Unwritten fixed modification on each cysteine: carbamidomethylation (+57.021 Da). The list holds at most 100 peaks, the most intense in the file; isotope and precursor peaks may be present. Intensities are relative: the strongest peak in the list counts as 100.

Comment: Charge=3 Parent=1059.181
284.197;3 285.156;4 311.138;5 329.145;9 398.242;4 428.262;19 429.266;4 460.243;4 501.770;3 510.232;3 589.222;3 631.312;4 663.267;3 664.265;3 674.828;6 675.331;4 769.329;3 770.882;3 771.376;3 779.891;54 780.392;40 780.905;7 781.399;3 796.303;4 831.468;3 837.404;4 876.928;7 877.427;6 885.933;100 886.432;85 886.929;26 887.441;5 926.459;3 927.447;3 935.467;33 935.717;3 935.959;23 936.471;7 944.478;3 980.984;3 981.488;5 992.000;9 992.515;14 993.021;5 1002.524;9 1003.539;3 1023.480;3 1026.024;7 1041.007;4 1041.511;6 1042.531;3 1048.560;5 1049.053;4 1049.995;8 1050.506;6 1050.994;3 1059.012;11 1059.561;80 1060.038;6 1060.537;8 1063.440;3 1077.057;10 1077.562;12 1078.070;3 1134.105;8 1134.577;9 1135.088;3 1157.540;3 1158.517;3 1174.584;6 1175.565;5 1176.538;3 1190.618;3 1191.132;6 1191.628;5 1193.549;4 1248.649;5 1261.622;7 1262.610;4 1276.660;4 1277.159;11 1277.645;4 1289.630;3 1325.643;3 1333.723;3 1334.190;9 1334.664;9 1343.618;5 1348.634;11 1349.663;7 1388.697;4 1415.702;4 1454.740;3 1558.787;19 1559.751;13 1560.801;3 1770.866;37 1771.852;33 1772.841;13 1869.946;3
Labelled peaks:
  284.197 internal GLL
  285.156 internal LNG
  329.145 b4-H2O
  398.242 internal LNGL
  428.262 y4
  429.266 y4 isotope
  501.770 y10 2+
  631.312 y13 2+
  663.267 b7-H2O
  674.828 y14 2+
  675.331 y14 2+ isotope
  770.882 y16-H2O 2+
  779.891 y16 2+
  780.392 y16 2+ isotope
  796.303 b8
  831.468 y8
  837.404 y17 2+
  876.928 y18-H2O 2+
  877.427 y18-H2O 2+ isotope
  885.933 y18 2+
  886.432 y18 2+ isotope
  886.929 y18 2+ 2nd isotope
  926.459 y19-H2O 2+
  935.467 y19 2+
  992.000 y20 2+
  1002.524 y10
  1048.560 y21 2+
  1049.053 y21 2+ isotope
  1063.440 b11-NH3
  1077.057 y22 2+
  1077.562 y22 2+ isotope
  1078.070 y22 2+ 2nd isotope
  1134.105 y23 2+
  1157.540 y12-NH3
  1174.584 y12
  1176.538 b12-NH3
  1190.618 y24 2+
  1193.549 b12
  1261.622 y13
  1276.660 y26 2+
  1277.159 y26 2+ isotope
  1348.634 y14
  1558.787 y16
  1770.866 y18
  1869.946 y19
Candidate sequences:
  ASSTYNGDLNGLLVPDPLSSGDGNSTSKPGVR (confidence 0.99)
PTMs: none
Molecular formula: C133H215N39O51
Cleavages seen: 16 of 31
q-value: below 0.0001
Observed mass: 3174.521 Da

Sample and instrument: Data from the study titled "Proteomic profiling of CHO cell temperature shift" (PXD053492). Origin (species): Cricetulus griseus. Experimental condition: strain: CHO-K1 (monoclonal antibody producing); material: cells; medium: SFM-II; treatment: temperature shift to 31 °C. Protein cleavage by trypsin. MS instrument: Orbitrap Eclipse | fragmentation: HCD.